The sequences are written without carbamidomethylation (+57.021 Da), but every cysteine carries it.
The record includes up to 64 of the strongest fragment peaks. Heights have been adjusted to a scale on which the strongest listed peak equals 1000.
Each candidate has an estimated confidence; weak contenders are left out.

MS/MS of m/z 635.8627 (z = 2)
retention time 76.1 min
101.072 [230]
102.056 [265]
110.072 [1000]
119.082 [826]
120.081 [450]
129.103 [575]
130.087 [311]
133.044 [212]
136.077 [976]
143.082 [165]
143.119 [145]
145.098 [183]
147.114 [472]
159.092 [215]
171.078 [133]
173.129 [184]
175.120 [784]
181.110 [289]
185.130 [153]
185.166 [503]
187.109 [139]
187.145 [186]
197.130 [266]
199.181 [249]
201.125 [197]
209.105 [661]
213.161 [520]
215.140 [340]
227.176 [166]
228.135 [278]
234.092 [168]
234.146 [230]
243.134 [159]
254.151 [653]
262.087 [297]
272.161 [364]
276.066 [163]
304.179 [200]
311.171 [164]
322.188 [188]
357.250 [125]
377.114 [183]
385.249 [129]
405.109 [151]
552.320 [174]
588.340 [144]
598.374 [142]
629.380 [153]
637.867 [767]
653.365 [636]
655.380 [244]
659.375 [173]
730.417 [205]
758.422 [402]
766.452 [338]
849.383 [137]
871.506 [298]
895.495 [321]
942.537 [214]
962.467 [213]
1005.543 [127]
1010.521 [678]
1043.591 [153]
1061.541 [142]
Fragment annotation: y(1) 175.120, y(6) 629.380, y(7) 758.422, y(8) 871.506, y(9) 942.537, y(10) 1043.591, b(2) 228.135, b(3)-18 311.171, Q immonium 101.072, E immonium 102.056
Leading candidate: LNTAIEQVVAGR
Confidence in the match: good, 90%
Runners-up: none found
Elemental formula: C54H95N17O18 | Precursor mass error: +5.3 ppm | Share of listed intensity explained: 15% | Cleavages seen: 6 of 11 | From protein: Uso6p (USO6, A0A1D8PK69) | Protein positions: 155-166 | Measured neutral mass: 1269.711 Da
Looks chimeric with: TCDEITTYLR/2 at m/z 636.30, with b(2) 262.087, b(3) 377.114, y(4) 552.320, y(5) 653.365, y(6) 766.452, y(7) 895.495, y(8) 1010.521

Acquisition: This sample is of Candida albicans origin. Sample details: material: isolated mitochondria; extract: FASP trypsin digest. Enzymatic digestion was performed using trypsin. The peptide ions were fragmented by HCD; the mass spectrometer was LTQ Orbitrap Elite.